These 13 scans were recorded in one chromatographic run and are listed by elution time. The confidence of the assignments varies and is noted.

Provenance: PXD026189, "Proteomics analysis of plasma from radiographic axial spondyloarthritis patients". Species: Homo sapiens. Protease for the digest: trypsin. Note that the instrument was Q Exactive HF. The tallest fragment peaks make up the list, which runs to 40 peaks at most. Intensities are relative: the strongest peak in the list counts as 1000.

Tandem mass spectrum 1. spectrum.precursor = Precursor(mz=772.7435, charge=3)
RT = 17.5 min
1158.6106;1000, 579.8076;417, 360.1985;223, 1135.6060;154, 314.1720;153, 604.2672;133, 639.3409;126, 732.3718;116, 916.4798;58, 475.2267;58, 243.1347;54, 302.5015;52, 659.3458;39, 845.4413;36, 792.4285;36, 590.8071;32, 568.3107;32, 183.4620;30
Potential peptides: unassigned

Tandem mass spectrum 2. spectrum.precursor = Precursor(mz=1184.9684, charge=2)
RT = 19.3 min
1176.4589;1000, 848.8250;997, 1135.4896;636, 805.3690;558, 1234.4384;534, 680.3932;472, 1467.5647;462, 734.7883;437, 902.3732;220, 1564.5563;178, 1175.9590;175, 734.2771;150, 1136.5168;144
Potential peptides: {"LLC[Carbamidomethyl]NGDNDC[Carbamidomethyl]GDQSDEANC[Carbamidomethyl]RR": "possible, 60%", "something unlisted": "possible, 40%"}
Assigned peaks:
1176.4589: p-NH3(2+)
848.8250: y14(2+)
1135.4896: y9
805.3690: y6
1234.4384: b11
1467.5647: y12
902.3732: b8
1564.5563: b14
1175.9590: p-H2O(2+)
734.2771: y12(2+)

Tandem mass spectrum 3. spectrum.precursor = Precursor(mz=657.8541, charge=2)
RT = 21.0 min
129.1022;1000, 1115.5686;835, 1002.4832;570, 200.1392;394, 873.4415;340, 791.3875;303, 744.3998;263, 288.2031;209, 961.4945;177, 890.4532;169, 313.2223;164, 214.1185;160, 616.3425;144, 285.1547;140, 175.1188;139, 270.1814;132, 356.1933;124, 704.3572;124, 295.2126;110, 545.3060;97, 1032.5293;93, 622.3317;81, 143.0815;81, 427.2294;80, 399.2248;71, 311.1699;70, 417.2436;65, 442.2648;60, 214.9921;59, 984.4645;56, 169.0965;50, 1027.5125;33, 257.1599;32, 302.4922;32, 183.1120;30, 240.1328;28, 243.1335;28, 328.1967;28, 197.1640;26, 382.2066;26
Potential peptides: {"KALEDIDALNGR": "unlikely, 35%", "KAELDIDALNGR": "unlikely, 10%", "something unlisted": "possible, 55%"}
These differ by one swap of neighbours.
Assigned peaks, assuming the first:
1115.5686: y10
1002.4832: y9
200.1392: b2
873.4415: y8
313.2223: b3
285.1547: internal-LNG
175.1188: y1
356.1933: internal-ALNG
295.2126: b3-H2O
442.2648: b4
984.4645: y9-H2O
183.1120: b2-NH3
243.1335: internal-LE

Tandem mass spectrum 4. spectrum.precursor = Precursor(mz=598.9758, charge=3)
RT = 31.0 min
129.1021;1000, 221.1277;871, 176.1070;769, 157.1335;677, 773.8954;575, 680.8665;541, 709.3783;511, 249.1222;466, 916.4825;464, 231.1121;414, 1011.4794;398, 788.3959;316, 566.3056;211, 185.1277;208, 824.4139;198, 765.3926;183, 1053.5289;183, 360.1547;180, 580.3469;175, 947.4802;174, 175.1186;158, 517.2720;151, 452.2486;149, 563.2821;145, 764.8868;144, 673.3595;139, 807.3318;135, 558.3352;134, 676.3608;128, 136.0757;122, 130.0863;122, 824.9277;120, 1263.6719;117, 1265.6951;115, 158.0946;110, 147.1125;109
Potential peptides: {"FTEGPPLHKDDVNGIR": "confident, 99%"}
Assigned peaks:
221.1277: a2
773.8954: y14(2+)
680.8665: y12(2+)
709.3783: y13(2+)
249.1222: b2
916.4825: y8
231.1121: b2-H2O
788.3959: y7
824.4139: y15(2+)
765.3926: y14-NH3(2+)
1053.5289: y9
360.1547: b3-H2O
175.1186: y1
764.8868: y14-H2O(2+)
673.3595: y6
558.3352: y5
1263.6719: y11
158.0946: y1-NH3

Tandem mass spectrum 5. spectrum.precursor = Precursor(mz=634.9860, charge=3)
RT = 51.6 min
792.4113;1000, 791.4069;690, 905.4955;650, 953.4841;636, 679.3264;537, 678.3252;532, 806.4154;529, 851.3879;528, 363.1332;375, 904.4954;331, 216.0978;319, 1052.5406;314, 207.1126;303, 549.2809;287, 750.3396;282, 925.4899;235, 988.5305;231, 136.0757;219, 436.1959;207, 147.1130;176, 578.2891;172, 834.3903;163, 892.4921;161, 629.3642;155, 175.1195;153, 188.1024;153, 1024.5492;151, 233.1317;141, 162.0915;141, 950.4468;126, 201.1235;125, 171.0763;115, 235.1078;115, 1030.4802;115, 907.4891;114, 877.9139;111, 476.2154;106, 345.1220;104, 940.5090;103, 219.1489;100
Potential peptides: {"FRLTGSSGFVTDGPGNYK": "probable, 90%"}
Assigned peaks:
953.4841: b9
806.4154: b8
851.3879: y8
1052.5406: b10
750.3396: y7
925.4899: a9
136.0757: immonium Y
147.1130: y1
578.2891: y5
1024.5492: a10
950.4468: y9

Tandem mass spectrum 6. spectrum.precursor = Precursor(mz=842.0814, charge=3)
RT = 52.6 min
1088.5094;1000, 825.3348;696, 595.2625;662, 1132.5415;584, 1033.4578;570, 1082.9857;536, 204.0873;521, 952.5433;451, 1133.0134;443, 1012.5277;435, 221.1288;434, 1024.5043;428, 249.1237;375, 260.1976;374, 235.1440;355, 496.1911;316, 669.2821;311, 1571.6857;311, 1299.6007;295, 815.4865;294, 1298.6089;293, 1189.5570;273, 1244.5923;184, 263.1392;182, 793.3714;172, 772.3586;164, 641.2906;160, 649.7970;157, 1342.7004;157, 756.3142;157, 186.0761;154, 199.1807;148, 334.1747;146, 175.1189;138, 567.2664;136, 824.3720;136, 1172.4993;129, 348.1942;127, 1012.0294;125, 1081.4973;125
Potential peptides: unknown

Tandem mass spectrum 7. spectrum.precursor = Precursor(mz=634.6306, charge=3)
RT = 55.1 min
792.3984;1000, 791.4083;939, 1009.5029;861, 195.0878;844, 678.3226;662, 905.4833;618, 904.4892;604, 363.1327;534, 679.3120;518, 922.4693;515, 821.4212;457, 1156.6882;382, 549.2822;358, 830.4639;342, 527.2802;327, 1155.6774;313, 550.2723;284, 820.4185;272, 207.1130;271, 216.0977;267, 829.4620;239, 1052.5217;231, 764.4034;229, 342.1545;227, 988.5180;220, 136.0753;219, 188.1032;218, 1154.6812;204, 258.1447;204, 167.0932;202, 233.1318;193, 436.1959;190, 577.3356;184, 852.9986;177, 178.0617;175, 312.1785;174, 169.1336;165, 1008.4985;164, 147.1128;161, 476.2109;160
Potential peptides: no reliable match

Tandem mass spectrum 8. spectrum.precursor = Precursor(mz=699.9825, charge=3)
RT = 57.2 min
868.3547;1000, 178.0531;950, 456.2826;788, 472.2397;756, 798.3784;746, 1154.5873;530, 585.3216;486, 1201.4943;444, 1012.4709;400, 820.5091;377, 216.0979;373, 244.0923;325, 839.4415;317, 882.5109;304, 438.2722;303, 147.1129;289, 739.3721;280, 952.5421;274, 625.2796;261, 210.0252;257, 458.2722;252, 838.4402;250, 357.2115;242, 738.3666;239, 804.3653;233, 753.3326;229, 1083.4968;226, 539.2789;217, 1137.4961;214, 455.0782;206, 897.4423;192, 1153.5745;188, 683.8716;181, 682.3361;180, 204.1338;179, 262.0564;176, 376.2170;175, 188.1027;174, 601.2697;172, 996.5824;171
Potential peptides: {"RTM[Oxidation]GYQDFADVVC[Carbamidomethyl]YTQK": "confident, 99%"}
Assigned peaks:
868.3547: b7
798.3784: y6
1201.4943: b10
1012.4709: y8
147.1129: y1
625.2796: b5
753.3326: b6
1083.4968: y9
539.2789: y4
1137.4961: b10-CH4SO
897.4423: y7
376.2170: y3

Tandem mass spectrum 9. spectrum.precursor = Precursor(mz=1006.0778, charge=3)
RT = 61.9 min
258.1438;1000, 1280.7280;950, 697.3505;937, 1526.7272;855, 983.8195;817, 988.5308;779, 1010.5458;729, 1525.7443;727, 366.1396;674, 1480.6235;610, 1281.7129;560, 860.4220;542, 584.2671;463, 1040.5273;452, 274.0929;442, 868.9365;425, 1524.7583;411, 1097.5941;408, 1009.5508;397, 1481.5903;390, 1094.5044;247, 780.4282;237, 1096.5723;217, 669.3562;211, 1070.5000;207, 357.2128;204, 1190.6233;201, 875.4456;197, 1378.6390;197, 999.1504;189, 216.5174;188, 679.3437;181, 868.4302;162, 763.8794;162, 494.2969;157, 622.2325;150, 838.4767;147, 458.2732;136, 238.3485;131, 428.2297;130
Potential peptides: unassigned

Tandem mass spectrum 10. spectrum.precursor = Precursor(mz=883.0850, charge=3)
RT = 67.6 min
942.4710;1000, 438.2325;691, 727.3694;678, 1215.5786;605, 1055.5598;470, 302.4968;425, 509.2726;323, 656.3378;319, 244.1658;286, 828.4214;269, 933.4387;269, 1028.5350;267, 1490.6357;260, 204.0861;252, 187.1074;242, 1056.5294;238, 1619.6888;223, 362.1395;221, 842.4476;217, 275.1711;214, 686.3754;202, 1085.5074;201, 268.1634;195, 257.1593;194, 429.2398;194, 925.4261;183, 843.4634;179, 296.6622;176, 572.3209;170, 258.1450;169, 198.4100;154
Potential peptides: {"C[Carbamidomethyl]KGLLGGGVSVEDC[Carbamidomethyl]C[Carbamidomethyl]LNTAFAYQK": "confident, 98%"}
Assigned peaks:
942.4710: y8
438.2325: y3
727.3694: y6
1215.5786: y10
1055.5598: y9
509.2726: y4
656.3378: y5
828.4214: y7
1490.6357: y12
187.1074: internal-VS
1619.6888: y13
842.4476: b9
275.1711: y2
686.3754: b7
257.1593: y2-H2O
925.4261: y8-NH3
572.3209: b5
258.1450: y2-NH3

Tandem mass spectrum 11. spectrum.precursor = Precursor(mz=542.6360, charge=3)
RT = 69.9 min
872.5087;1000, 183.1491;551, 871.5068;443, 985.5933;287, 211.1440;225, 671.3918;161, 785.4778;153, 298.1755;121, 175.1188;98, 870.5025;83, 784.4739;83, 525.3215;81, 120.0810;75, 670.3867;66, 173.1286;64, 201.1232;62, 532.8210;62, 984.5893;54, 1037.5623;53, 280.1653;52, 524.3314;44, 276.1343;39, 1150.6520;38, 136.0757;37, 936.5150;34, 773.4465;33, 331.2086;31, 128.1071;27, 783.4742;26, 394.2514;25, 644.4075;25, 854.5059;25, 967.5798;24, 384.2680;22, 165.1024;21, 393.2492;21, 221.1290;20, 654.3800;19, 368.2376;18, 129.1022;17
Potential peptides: {"VTFQLTYEEVLKR": "probable, 90%"}
Assigned peaks:
175.1188: y1
120.0810: immonium F
173.1286: a2
201.1232: b2
1037.5623: y8
1150.6520: y9
136.0757: immonium Y
936.5150: y7
773.4465: y6
644.4075: y5

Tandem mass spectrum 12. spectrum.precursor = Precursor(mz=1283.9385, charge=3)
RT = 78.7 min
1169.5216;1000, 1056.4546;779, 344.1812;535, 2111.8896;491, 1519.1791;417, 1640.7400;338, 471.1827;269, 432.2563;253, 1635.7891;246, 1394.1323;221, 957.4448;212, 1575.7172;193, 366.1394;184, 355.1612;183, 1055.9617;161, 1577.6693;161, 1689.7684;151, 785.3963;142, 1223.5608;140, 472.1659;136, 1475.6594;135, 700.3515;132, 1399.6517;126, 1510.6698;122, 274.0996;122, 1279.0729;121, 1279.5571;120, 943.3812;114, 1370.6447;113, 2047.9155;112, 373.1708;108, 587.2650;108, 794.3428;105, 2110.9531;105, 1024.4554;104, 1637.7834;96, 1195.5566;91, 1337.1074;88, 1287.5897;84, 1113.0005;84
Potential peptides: {"ADSVVDLLSYNVQGSGETTYDHKNTFTLSC[Carbamidomethyl]DGSLR": "probable, 90%"}
Assigned peaks:
1519.1791: y27(2+)
432.2563: y4
1635.7891: y14
1394.1323: y25(2+)
957.4448: y16(2+)
1575.7172: y28(2+)
355.1612: b4-H2O
1689.7684: y30(2+)
1223.5608: y22(2+)
1475.6594: y26(2+)
700.3515: b7
1510.6698: y27-NH3(2+)
274.0996: b3
1279.0729: y23-NH3(2+)
1370.6447: y12
373.1708: b4
587.2650: b6
794.3428: y7
1337.1074: y24(2+)
1287.5897: y23(2+)

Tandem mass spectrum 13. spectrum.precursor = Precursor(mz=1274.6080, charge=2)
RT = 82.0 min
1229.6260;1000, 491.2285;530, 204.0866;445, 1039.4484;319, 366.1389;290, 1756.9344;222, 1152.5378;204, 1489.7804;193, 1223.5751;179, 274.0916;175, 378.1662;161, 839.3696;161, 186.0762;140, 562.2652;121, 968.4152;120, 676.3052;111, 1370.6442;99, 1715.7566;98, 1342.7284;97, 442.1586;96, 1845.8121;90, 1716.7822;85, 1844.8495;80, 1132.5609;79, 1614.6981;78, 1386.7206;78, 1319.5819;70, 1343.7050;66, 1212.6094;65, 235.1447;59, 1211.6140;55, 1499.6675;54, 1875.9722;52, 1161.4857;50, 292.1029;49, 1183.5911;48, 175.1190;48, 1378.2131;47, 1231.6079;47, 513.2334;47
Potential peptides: {"SC[Carbamidomethyl]DVESNPGIFLPPGTQAEFNLR": "probable, 90%"}
Assigned peaks:
1229.6260: y11
1756.9344: y16
1489.7804: y13
1319.5819: b12
1212.6094: y11-NH3
1211.6140: y11-H2O
175.1190: y1